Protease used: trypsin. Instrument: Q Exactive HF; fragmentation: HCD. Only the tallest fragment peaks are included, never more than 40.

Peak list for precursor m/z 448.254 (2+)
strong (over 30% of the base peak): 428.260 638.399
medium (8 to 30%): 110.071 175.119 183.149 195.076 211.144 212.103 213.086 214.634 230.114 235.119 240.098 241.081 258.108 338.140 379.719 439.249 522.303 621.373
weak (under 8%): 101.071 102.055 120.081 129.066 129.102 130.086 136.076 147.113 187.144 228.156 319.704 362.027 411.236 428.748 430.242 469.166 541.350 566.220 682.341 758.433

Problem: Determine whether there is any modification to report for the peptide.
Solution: None to report.

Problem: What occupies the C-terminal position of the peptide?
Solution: Arginine [R].

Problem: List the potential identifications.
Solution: QEPLPVGR (99%)

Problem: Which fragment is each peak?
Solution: y1 +R 175.119, y4 +PVG 428.260, y4^2 214.634, y5 +L 541.350, y6 +P 638.399, y6^2 319.704, b2 +QE 258.108, y4-17 411.236, y6-17 621.373, b2-18 240.098, b2-17 241.081, a1 101.071, a2 230.114, p-18^2 439.249, int PL-28 183.149, int PL 211.144, E immonium 102.055

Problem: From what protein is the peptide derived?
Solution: Alpha-mannosidase (MAN2B1, A0A3Q2L4I6), residues 665 to 672.

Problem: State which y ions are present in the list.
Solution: y1, y4, y5 and y6.

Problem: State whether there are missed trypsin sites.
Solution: No missed sites.